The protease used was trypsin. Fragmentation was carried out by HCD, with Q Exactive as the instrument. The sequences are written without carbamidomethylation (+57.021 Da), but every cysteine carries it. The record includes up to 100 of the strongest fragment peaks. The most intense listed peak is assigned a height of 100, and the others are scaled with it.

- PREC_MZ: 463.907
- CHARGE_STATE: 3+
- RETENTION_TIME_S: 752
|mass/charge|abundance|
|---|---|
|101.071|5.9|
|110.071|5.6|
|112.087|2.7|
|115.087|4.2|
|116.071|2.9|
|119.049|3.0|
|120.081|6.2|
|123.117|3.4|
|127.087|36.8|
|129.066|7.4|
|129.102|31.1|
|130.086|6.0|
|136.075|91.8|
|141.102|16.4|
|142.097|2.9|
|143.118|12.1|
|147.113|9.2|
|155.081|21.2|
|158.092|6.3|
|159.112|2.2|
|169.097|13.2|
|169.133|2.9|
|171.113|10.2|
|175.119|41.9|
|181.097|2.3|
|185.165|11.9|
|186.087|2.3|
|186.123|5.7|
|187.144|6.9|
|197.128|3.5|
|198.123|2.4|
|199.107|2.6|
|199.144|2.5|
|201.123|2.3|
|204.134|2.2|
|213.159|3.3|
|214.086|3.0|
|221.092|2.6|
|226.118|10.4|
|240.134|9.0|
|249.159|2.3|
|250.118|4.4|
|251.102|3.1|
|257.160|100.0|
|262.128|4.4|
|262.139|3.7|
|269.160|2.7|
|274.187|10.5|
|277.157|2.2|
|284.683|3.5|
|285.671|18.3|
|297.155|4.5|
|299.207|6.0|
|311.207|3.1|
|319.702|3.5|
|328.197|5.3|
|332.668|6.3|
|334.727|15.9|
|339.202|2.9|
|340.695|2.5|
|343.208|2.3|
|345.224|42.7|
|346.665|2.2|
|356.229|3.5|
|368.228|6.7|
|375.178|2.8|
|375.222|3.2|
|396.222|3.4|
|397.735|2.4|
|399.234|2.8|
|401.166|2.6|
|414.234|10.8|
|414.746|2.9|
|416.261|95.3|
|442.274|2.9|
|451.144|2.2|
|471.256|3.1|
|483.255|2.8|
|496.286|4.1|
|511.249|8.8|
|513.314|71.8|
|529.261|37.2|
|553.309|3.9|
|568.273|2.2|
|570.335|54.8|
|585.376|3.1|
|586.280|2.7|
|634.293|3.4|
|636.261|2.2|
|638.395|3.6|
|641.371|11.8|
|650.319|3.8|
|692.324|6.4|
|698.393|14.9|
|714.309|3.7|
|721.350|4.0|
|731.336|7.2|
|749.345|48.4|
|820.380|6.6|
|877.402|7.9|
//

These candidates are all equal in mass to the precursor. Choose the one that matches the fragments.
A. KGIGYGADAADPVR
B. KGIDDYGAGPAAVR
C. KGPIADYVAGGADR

Choice B, KGIDDYGAGPAAVR.

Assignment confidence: 99%
Identified fragments:
y1 175.119
y2 274.187
y3 345.224
y4 416.261
y5 513.314
y5^2+ 257.160
y6 570.335
y6^2+ 285.671
y7 641.371
y8 698.393
b2 186.123
b3 299.207
b4 414.234
b5 529.261
b6 692.324
b6^2+ 346.665
b7 749.345
b7^2+ 375.178
b8 820.380
b9 877.402
y1-17 158.092
y3-17 328.197
y4-17 399.234
y5-17 496.286
y6-17 553.309
y6-17^2+ 277.157
b2-17 169.097
b3-18^2+ 141.102
b4-18 396.222
b4-17^2+ 199.107
b5-18 511.249
b7-18 731.336
a7 721.350
internal GA-28 101.071
internal GP-28 127.087
internal GA 129.066
internal GI-28 143.118
internal GP 155.081
internal GI 171.113
internal GAG 186.087
internal YG 221.092
internal AGP 226.118
internal PAA 240.134
internal AGPA 297.155
internal PAAV 339.202
internal GIDD 401.166
internal DDYG 451.144
immonium R-17 112.087
immonium Y 136.075